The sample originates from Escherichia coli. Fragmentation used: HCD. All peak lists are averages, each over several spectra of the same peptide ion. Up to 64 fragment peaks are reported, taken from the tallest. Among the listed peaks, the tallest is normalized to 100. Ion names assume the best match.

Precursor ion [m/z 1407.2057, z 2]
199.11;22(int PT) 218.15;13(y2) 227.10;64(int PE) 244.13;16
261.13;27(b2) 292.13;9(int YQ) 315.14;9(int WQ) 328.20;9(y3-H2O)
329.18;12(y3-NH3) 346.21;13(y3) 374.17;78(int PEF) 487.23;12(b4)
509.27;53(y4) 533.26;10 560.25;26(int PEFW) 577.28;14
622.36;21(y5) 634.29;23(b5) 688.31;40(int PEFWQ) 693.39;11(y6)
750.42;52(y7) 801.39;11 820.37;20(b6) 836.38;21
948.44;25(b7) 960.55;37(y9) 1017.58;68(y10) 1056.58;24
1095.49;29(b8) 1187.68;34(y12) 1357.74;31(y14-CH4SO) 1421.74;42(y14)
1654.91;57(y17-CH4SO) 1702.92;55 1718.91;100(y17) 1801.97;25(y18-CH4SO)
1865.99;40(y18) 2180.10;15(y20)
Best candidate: LM(+15.99)PEFWQFPTVSM(+15.99)GLGPIGAIYQAK 99%
Mods: oxidation on M2 and oxidation on M13
Molecular formula: C132H197N29O35S2
Cleavages seen: 16 of 24
Source protein: Pyruvate dehydrogenase E1 component (aceE, P0AFG8)
Species: Escherichia coli